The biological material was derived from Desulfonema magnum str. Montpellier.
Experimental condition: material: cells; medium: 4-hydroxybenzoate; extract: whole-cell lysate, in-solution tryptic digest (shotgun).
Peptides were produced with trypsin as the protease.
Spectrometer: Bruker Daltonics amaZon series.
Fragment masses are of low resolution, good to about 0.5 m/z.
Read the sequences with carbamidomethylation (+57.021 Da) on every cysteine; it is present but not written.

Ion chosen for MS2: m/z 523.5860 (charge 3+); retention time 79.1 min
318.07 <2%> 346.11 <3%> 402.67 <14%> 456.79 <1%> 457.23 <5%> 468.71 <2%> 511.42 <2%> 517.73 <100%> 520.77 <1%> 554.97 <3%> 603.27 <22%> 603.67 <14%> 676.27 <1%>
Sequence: EAYPGDIFYNHSR [90%]
Molecular formula: C71H97N19O22
Matched intensity: 87%
Neutral mass: 1567.736 Da
Residues whose order the peaks leave open: E1-A2, G5-R13
Fragment matches:
y9^2	554.97
y10^2	603.27
y10^3	402.67
y11^3	457.23
b3-18	346.11
p-18^3	517.73